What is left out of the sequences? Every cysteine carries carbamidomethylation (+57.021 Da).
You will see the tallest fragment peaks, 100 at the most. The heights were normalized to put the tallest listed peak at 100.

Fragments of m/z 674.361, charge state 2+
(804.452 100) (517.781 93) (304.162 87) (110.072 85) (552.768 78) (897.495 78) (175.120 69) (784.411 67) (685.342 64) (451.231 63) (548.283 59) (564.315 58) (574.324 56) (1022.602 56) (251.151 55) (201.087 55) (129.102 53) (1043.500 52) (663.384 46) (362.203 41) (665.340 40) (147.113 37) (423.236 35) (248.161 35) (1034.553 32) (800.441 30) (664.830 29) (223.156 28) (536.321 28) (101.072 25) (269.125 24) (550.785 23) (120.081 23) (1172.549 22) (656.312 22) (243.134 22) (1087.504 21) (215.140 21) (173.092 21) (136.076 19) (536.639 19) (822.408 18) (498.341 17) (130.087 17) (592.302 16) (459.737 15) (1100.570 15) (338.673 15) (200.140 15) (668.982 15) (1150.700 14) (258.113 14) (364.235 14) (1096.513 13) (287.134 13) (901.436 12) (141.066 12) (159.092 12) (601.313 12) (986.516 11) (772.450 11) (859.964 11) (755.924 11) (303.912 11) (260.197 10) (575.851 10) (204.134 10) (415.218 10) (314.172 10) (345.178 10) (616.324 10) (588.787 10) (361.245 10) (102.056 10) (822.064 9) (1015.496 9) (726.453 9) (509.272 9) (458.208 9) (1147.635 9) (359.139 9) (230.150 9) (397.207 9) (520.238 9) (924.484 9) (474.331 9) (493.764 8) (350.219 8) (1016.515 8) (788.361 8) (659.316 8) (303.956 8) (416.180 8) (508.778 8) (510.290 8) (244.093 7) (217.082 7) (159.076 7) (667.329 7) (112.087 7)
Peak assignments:
- 147.113: y_1
- 248.161: y_2
- 362.203: y_3
- 548.283: y_4
- 685.342: y_5
- 784.411: y_6
- 897.495: y_7
- 1034.553: y_8
- 517.781: y_8^2
- 1147.635: y_9
- 574.324: y_9^2
- 201.087: b_2
- 314.172: b_3
- 451.231: b_4
- 564.315: b_5
- 663.384: b_6
- 800.441: b_7
- 986.516: b_8
- 493.764: b_8^2
- 1100.570: b_9
- 550.785: b_9^2
- 601.313: b_10^2
- 129.102: y_1-H2O
- 130.087: y_1-NH3
- 230.150: y_2-H2O
- 345.178: y_3-NH3
- 667.329: y_5-H2O
- 508.778: y_8-H2O^2
- 509.272: y_8-NH3^2
- 592.302: b_10-H2O^2
- 173.092: a_2
- 423.236: a_4
- 536.321: a_5
- 772.450: a_7
- 215.140: internal-EL-CO
- 223.156: internal-LH-CO
- 243.134: internal-EL
- 251.151: internal-LH
- 350.219: internal-HLV
- 364.235: internal-LHL
- 102.056: immonium E
- 110.072: immonium H
- 159.092: immonium W
ID: AELHLVHWNTK
Reliability: 0.99
Modified residues: none
Chemical formula: C62H94N18O16
Cleavages seen: 9 of 10
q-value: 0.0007
Specificity: one end was not made by the enzyme
Order not shown by the fragments: A1-E2

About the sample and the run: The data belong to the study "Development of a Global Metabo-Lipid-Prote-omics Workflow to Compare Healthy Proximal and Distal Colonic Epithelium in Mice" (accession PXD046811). The origin of the sample is Mus musculus. Conditions of this sample: genotype: wild type; health: healthy. Protease for the digest: trypsin. MS2 spectra: HCD, acquired on Q Exactive HF-X.